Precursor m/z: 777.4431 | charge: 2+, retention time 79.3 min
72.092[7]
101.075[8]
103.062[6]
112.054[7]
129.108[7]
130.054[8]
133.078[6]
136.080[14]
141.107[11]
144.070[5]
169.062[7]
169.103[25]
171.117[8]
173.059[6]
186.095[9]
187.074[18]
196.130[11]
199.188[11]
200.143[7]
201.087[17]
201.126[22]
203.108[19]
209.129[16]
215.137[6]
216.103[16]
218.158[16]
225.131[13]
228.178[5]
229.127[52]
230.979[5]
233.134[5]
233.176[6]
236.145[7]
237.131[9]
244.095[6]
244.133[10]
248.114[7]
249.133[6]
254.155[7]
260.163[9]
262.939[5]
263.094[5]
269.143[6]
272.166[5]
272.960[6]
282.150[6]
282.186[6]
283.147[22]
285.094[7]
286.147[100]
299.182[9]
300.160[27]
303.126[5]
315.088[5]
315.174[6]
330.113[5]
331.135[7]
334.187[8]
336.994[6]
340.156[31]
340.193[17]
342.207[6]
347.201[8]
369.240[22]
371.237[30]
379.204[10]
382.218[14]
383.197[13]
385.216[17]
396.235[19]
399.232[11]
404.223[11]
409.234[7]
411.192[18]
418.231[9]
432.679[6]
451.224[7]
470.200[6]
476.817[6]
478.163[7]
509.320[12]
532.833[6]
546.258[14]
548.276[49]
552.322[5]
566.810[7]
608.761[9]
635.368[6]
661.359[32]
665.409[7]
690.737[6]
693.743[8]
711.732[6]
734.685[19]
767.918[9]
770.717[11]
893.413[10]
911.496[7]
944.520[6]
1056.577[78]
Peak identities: [(218.158, "y_2"), (347.201, "y_3"), (404.223, "y_4"), (548.276, "y_6"), (661.359, "y_7"), (1056.577, "y_11"), (229.127, "b_2"), (286.147, "b_3"), (399.232, "b_4"), (129.108, "y_1-18"), (200.143, "y_2-18"), (379.204, "y_8-17^2"), (201.126, "a_2"), (371.237, "a_4"), (282.150, "int. EGL-18"), (283.147, "int. PAN"), (299.182, "int. ANI"), (300.160, "int. EGL"), (315.174, "int. IGSG"), (331.135, "int. GSGE"), (382.218, "int. VPAN"), (396.235, "int. PANI"), (509.320, "int. PANII")]
Putative peptide: VEGLVPANIIGSGEAK (confidence 99%)
Modifications: none; Theoretical neutral mass: 1552.8461 Da; Share of listed intensity explained: 44%; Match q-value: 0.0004; Measured neutral mass: 1552.872 Da

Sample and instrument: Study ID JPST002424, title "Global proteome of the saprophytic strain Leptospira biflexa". Experimental condition: organism: Leptospira biflexa; strain: serovar Patoc strain Patoc 1 (Paris); fraction: gel section 9. Protein digestion was performed with trypsin. The mass spectrometer used for acquisition was Q Exactive.